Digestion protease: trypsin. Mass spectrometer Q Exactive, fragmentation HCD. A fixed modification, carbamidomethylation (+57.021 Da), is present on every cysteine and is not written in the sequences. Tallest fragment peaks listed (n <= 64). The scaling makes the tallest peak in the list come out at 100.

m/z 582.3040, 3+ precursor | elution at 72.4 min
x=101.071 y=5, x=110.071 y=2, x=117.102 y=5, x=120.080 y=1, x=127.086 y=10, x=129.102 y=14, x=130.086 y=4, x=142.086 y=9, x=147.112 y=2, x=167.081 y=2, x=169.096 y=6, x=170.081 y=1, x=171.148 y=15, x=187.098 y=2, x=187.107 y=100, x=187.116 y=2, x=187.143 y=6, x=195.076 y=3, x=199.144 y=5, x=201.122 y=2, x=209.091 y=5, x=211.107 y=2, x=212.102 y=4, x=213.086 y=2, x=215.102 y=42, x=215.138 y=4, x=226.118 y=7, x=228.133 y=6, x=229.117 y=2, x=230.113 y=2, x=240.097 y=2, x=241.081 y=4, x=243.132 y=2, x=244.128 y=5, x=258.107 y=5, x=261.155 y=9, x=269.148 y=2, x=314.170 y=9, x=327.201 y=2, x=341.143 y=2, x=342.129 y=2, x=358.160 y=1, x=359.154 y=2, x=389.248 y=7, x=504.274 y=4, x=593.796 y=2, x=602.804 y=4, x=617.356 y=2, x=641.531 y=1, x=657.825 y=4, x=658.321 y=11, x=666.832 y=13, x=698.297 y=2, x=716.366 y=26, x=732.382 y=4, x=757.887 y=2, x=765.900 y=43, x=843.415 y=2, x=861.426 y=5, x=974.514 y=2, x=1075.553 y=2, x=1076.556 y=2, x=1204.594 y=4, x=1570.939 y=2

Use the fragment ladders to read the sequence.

The precursor sits at m/z 582.3040 with charge 3+, so the neutral mass is 1743.890 Da.

We read the y series from the C-terminus, starting from water plus a proton (19.018):
y1 147.112: +128.094 = K
y2 261.155: +114.043 = N
y3 389.248: +128.093 = K
y4 504.274: +115.026 = D
y5 617.356: +113.082 = L/I
y6 732.382: +115.026 = D
y7 861.426: +129.044 = E
y8 974.514: +113.088 = L/I
y9 1075.553: +101.039 = T
y10 1204.594: +129.041 = E
Spacing between the final y ion and MH+: 540.30 = residues left unassigned

From the N-terminus, the b series, with one proton (1.007) as its origin:
b2 215.102: +214.095 = possibly D + V
b3 314.170: +99.068 = V

Across the two ladders, b 314.170 to the complement of y 1204.594: 227.14 = possibly A + R, or L/I + N, or Q + V

Putting the steps together: [214.095]V[227.14]ETLEDLDKNK. This is not a full sequence. Read L as L or I.

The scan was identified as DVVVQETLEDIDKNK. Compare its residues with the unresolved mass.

DV weighs 214.095, for the gap of 214.095.
VQ weighs 227.127, for the gap of 227.14.
Calculated mass 1743.889 Da; observed 1743.890 Da.

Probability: 99%
Explained peaks: imm. Q = 101.071, y(1)-H2O = 129.102, y(1)-NH3 = 130.086, y(1) = 147.112, VV-CO internal = 171.148, a(2) = 187.107, TL-CO internal = 187.143, VV internal = 199.144, DI-CO internal = 201.122, b(2) = 215.102, TL internal = 215.138, VQ internal = 228.133, DI internal = 229.117, QE-CO internal = 230.113, QE-H2O internal = 240.097, LE internal = 243.132, y(2)-NH3 = 244.128, QE internal = 258.107, y(2) = 261.155, b(3) = 314.170, VVQ internal = 327.201, QET-H2O internal = 341.143, LED internal = 358.160, QET internal = 359.154, y(3) = 389.248, y(4) = 504.274, y(10)-H2O 2+ = 593.796, y(10) 2+ = 602.804, y(5) = 617.356, y(11)-H2O 2+ = 657.825, y(11)-NH3 2+ = 658.321, y(11) 2+ = 666.832, y(12) 2+ = 716.366, y(6) = 732.382, y(13) 2+ = 765.900, y(7)-H2O = 843.415, y(7) = 861.426, y(8) = 974.514, y(9) = 1075.553, y(9) 13C = 1076.556, y(10) = 1204.594